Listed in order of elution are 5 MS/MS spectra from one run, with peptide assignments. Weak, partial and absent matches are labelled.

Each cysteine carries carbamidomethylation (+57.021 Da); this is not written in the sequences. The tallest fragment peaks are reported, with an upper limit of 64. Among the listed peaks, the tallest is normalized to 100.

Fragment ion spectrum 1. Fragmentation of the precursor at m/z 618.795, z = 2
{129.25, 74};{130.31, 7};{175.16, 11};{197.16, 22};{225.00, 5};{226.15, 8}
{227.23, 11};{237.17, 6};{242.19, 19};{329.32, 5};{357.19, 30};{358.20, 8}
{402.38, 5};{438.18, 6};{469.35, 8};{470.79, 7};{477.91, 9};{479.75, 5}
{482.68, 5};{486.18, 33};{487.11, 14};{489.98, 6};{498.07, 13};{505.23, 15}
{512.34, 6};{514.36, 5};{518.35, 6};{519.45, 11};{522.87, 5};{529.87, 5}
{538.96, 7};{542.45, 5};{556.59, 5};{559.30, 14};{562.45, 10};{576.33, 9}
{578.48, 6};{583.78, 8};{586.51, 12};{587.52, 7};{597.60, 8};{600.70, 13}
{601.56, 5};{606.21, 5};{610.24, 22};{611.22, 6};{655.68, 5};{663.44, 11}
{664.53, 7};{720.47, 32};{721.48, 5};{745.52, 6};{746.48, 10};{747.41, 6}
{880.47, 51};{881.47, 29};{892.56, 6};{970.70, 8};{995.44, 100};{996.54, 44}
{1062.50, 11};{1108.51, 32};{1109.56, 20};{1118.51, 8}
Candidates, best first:
- QLSNTASSSDAR [0.80]
Ion assignments:
{129.25, 74} (unknown);{130.31, 7} (unknown);{175.16, 11} (y1+);{197.16, 22} (unknown);{225.00, 5} (b2-NH3+);{226.15, 8} (unknown)
{227.23, 11} (unknown);{237.17, 6} (unknown);{242.19, 19} (b2+);{329.32, 5} (b3+);{357.19, 30} (unknown);{358.20, 8} (unknown)
{402.38, 5} (unknown);{438.18, 6} (unknown);{469.35, 8} (unknown);{470.79, 7} (unknown);{477.91, 9} (unknown);{479.75, 5} (unknown)
{482.68, 5} (unknown);{486.18, 33} (unknown);{487.11, 14} (unknown);{489.98, 6} (unknown);{498.07, 13} (unknown);{505.23, 15} (unknown)
{512.34, 6} (unknown);{514.36, 5} (unknown);{518.35, 6} (unknown);{519.45, 11} (unknown);{522.87, 5} (unknown);{529.87, 5} (unknown)
{538.96, 7} (unknown);{542.45, 5} (unknown);{556.59, 5} (unknown);{559.30, 14} (unknown);{562.45, 10} (unknown);{576.33, 9} (unknown)
{578.48, 6} (unknown);{583.78, 8} (unknown);{586.51, 12} (unknown);{587.52, 7} (unknown);{597.60, 8} (unknown);{600.70, 13} (unknown)
{601.56, 5} (unknown);{606.21, 5} (unknown);{610.24, 22} (unknown);{611.22, 6} (unknown);{655.68, 5} (unknown);{663.44, 11} (unknown)
{664.53, 7} (unknown);{720.47, 32} (unknown);{721.48, 5} (unknown);{745.52, 6} (unknown);{746.48, 10} (unknown);{747.41, 6} (unknown)
{880.47, 51} (unknown);{881.47, 29} (unknown);{892.56, 6} (unknown);{970.70, 8} (unknown);{995.44, 100} (y10+);{996.54, 44} (y10+ iso1)
{1062.50, 11} (b11+);{1108.51, 32} (y11+);{1109.56, 20} (y11+ iso1);{1118.51, 8} (unknown)

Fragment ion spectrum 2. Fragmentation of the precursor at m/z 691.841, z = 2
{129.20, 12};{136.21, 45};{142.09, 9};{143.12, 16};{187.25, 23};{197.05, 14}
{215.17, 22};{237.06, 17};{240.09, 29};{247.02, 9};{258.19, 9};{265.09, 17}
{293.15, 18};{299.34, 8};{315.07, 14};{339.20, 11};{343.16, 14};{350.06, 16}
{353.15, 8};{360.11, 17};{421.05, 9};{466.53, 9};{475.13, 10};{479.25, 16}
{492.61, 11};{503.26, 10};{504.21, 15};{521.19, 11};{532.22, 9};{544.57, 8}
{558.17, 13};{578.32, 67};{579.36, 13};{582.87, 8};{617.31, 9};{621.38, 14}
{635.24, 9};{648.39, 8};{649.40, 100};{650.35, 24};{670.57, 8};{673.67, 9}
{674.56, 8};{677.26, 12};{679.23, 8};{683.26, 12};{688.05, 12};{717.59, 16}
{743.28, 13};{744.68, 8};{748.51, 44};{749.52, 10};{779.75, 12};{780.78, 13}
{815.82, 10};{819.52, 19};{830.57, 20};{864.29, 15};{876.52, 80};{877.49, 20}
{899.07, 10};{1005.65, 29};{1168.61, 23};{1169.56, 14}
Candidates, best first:
- ITYEGAVAGMNTR [0.99]
Mods: none
Chemical formula: C58H95N17O20S
Intensity explained: 53%
Ion assignments:
{129.20, 12} (unknown);{136.21, 45} (immonium Y);{142.09, 9} (unknown);{143.12, 16} (unknown);{187.25, 23} (a2+);{197.05, 14} (unknown)
{215.17, 22} (b2+);{237.06, 17} (unknown);{240.09, 29} (unknown);{247.02, 9} (unknown);{258.19, 9} (y2-H2O+);{265.09, 17} (unknown)
{293.15, 18} (unknown);{299.34, 8} (unknown);{315.07, 14} (unknown);{339.20, 11} (unknown);{343.16, 14} (unknown);{350.06, 16} (unknown)
{353.15, 8} (unknown);{360.11, 17} (unknown);{421.05, 9} (unknown);{466.53, 9} (unknown);{475.13, 10} (unknown);{479.25, 16} (a4+)
{492.61, 11} (unknown);{503.26, 10} (y10++ or y4-H2O+);{504.21, 15} (unknown);{521.19, 11} (y4+);{532.22, 9} (unknown);{544.57, 8} (unknown)
{558.17, 13} (unknown);{578.32, 67} (y5+);{579.36, 13} (y5+ iso1);{582.87, 8} (unknown);{617.31, 9} (b6-H2O+);{621.38, 14} (unknown)
{635.24, 9} (b6+ or y12++);{648.39, 8} (unknown);{649.40, 100} (y6+);{650.35, 24} (y6+ iso1);{670.57, 8} (unknown);{673.67, 9} (unknown)
{674.56, 8} (unknown);{677.26, 12} (unknown);{679.23, 8} (unknown);{683.26, 12} (unknown);{688.05, 12} (unknown);{717.59, 16} (unknown)
{743.28, 13} (unknown);{744.68, 8} (unknown);{748.51, 44} (y7+);{749.52, 10} (y7+ iso1);{779.75, 12} (unknown);{780.78, 13} (unknown)
{815.82, 10} (unknown);{819.52, 19} (y8+);{830.57, 20} (unknown);{864.29, 15} (unknown);{876.52, 80} (y9+);{877.49, 20} (y9+ iso1)
{899.07, 10} (unknown);{1005.65, 29} (y10+);{1168.61, 23} (y11+);{1169.56, 14} (y11+ iso1)

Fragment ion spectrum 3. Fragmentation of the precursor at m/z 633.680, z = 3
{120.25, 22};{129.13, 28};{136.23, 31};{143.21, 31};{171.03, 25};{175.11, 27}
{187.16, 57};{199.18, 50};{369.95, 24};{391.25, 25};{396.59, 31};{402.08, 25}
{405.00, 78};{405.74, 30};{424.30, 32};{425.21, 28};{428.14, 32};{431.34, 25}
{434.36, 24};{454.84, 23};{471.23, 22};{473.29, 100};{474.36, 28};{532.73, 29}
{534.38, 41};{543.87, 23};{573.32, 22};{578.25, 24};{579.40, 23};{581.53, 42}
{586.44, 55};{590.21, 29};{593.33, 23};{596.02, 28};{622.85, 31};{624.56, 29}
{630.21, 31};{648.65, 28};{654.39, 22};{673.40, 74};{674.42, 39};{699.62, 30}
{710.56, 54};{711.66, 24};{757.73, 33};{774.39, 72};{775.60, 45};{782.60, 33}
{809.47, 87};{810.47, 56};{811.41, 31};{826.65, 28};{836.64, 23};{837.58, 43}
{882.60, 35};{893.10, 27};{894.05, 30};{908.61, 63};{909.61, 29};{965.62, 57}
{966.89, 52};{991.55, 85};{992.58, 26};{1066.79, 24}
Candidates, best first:
- AQARPVSVVGCTSLANLR [0.99]
Mods: only the fixed ones
Chemical formula: C79H139N27O25S
Intensity explained: 39%
Ion assignments:
{120.25, 22} (unknown);{129.13, 28} (unknown);{136.23, 31} (unknown);{143.21, 31} (unknown);{171.03, 25} (unknown);{175.11, 27} (y1+)
{187.16, 57} (unknown);{199.18, 50} (unknown);{369.95, 24} (unknown);{391.25, 25} (unknown);{396.59, 31} (unknown);{402.08, 25} (unknown)
{405.00, 78} (unknown);{405.74, 30} (unknown);{424.30, 32} (unknown);{425.21, 28} (unknown);{428.14, 32} (unknown);{431.34, 25} (unknown)
{434.36, 24} (unknown);{454.84, 23} (b9++);{471.23, 22} (unknown);{473.29, 100} (y4+);{474.36, 28} (y4+ iso1);{532.73, 29} (unknown)
{534.38, 41} (unknown);{543.87, 23} (y15+++);{573.32, 22} (unknown);{578.25, 24} (unknown);{579.40, 23} (unknown);{581.53, 42} (unknown)
{586.44, 55} (y5+);{590.21, 29} (unknown);{593.33, 23} (unknown);{596.02, 28} (unknown);{622.85, 31} (unknown);{624.56, 29} (unknown)
{630.21, 31} (unknown);{648.65, 28} (unknown);{654.39, 22} (unknown);{673.40, 74} (y6+);{674.42, 39} (y6+ iso1);{699.62, 30} (unknown)
{710.56, 54} (b7+);{711.66, 24} (b7+ iso1);{757.73, 33} (unknown);{774.39, 72} (y7+);{775.60, 45} (unknown);{782.60, 33} (unknown)
{809.47, 87} (b8+);{810.47, 56} (b8+ iso1);{811.41, 31} (unknown);{826.65, 28} (unknown);{836.64, 23} (unknown);{837.58, 43} (unknown)
{882.60, 35} (unknown);{893.10, 27} (unknown);{894.05, 30} (unknown);{908.61, 63} (b9+);{909.61, 29} (b9+ iso1);{965.62, 57} (b10+)
{966.89, 52} (unknown);{991.55, 85} (y9+);{992.58, 26} (y9+ iso1);{1066.79, 24} (unknown)

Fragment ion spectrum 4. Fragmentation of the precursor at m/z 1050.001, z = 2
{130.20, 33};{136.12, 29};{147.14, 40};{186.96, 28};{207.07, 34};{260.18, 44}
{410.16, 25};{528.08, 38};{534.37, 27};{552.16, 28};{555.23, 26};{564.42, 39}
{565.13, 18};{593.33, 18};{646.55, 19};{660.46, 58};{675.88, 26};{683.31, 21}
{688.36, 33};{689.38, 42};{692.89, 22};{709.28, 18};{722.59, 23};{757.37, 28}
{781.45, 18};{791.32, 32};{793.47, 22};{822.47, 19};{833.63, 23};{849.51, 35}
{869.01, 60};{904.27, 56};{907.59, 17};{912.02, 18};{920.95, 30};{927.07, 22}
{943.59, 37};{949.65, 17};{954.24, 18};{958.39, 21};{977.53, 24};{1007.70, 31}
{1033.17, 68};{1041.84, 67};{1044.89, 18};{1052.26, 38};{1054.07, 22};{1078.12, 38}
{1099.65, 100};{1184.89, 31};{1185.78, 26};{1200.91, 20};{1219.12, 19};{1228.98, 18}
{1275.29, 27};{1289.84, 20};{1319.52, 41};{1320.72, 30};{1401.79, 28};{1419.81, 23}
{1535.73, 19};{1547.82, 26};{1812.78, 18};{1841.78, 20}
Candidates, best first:
- AYEAEVEREGNAVEYEIK [0.90]
Mods: none
Chemical formula: C91H139N23O34
Intensity explained: 26%
Ion assignments:
{130.20, 33} (unknown);{136.12, 29} (immonium Y);{147.14, 40} (y1+);{186.96, 28} (unknown);{207.07, 34} (a2+);{260.18, 44} (y2+)
{410.16, 25} (unknown);{528.08, 38} (unknown);{534.37, 27} (y4-H2O+);{552.16, 28} (y4+);{555.23, 26} (unknown);{564.42, 39} (b5+)
{565.13, 18} (unknown);{593.33, 18} (unknown);{646.55, 19} (unknown);{660.46, 58} (b12++);{675.88, 26} (unknown);{683.31, 21} (unknown)
{688.36, 33} (unknown);{689.38, 42} (unknown);{692.89, 22} (unknown);{709.28, 18} (unknown);{722.59, 23} (unknown);{757.37, 28} (unknown)
{781.45, 18} (unknown);{791.32, 32} (unknown);{793.47, 22} (unknown);{822.47, 19} (unknown);{833.63, 23} (unknown);{849.51, 35} (unknown)
{869.01, 60} (unknown);{904.27, 56} (unknown);{907.59, 17} (unknown);{912.02, 18} (unknown);{920.95, 30} (unknown);{927.07, 22} (unknown)
{943.59, 37} (unknown);{949.65, 17} (unknown);{954.24, 18} (unknown);{958.39, 21} (unknown);{977.53, 24} (unknown);{1007.70, 31} (unknown)
{1033.17, 68} (unknown);{1041.84, 67} (precursor-NH3++);{1044.89, 18} (unknown);{1052.26, 38} (unknown);{1054.07, 22} (unknown);{1078.12, 38} (unknown)
{1099.65, 100} (unknown);{1184.89, 31} (unknown);{1185.78, 26} (unknown);{1200.91, 20} (unknown);{1219.12, 19} (unknown);{1228.98, 18} (unknown)
{1275.29, 27} (unknown);{1289.84, 20} (unknown);{1319.52, 41} (b12+);{1320.72, 30} (b12+ iso1);{1401.79, 28} (unknown);{1419.81, 23} (y12-NH3+)
{1535.73, 19} (y13+);{1547.82, 26} (b14+);{1812.78, 18} (unknown);{1841.78, 20} (unknown)

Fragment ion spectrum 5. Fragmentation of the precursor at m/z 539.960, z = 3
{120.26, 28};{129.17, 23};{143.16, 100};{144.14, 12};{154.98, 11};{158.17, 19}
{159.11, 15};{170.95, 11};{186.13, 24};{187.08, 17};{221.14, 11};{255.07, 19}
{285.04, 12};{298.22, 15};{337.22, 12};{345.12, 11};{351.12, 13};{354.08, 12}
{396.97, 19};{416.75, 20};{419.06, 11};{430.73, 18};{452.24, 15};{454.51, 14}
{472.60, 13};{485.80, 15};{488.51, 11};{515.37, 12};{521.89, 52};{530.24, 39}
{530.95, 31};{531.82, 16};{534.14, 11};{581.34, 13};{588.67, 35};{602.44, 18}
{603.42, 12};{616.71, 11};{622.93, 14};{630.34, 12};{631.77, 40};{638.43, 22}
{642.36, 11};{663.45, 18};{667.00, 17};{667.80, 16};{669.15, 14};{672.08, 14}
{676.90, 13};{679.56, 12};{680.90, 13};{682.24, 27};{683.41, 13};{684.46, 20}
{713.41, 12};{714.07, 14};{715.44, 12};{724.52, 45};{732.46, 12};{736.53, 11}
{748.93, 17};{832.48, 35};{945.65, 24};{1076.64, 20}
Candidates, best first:
- GINASVMLTEEAVKR [0.99]
Mods: none
Chemical formula: C68H120N20O23S
Intensity explained: 32%
Protein match: Methyl-accepting chemotaxis protein (KEC54_15885, A0A2N9AQD0)
Ion assignments:
{120.26, 28} (unknown);{129.17, 23} (unknown);{143.16, 100} (a2+);{144.14, 12} (unknown);{154.98, 11} (unknown);{158.17, 19} (y1-NH3+)
{159.11, 15} (unknown);{170.95, 11} (unknown);{186.13, 24} (unknown);{187.08, 17} (unknown);{221.14, 11} (unknown);{255.07, 19} (unknown)
{285.04, 12} (unknown);{298.22, 15} (unknown);{337.22, 12} (b7++);{345.12, 11} (unknown);{351.12, 13} (unknown);{354.08, 12} (unknown)
{396.97, 19} (unknown);{416.75, 20} (y7++);{419.06, 11} (unknown);{430.73, 18} (unknown);{452.24, 15} (unknown);{454.51, 14} (unknown)
{472.60, 13} (unknown);{485.80, 15} (unknown);{488.51, 11} (unknown);{515.37, 12} (unknown);{521.89, 52} (unknown);{530.24, 39} (unknown)
{530.95, 31} (unknown);{531.82, 16} (unknown);{534.14, 11} (precursor-H2O+++);{581.34, 13} (unknown);{588.67, 35} (y10++);{602.44, 18} (y5+)
{603.42, 12} (unknown);{616.71, 11} (unknown);{622.93, 14} (unknown);{630.34, 12} (unknown);{631.77, 40} (y11++);{638.43, 22} (unknown)
{642.36, 11} (unknown);{663.45, 18} (unknown);{667.00, 17} (unknown);{667.80, 16} (unknown);{669.15, 14} (unknown);{672.08, 14} (unknown)
{676.90, 13} (unknown);{679.56, 12} (unknown);{680.90, 13} (unknown);{682.24, 27} (unknown);{683.41, 13} (unknown);{684.46, 20} (unknown)
{713.41, 12} (y6-H2O+ or b14-H2O++);{714.07, 14} (unknown);{715.44, 12} (unknown);{724.52, 45} (y13++);{732.46, 12} (unknown);{736.53, 11} (unknown)
{748.93, 17} (unknown);{832.48, 35} (y7+);{945.65, 24} (y8+);{1076.64, 20} (y9+)

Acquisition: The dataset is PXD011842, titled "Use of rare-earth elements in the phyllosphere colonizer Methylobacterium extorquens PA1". organism=Methylorubrum extorquens PA1. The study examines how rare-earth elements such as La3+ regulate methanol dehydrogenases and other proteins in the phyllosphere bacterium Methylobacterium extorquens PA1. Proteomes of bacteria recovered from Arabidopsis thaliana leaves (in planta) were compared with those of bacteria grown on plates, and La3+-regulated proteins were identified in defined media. The sample: strain: PA1; material: bacterial cells; setting: in planta (Arabidopsis thaliana phyllosphere). Digest: trypsin. Measured on Orbitrap Fusion (HCD). Low-resolution MS/MS; allow 0.5 m/z on fragment masses.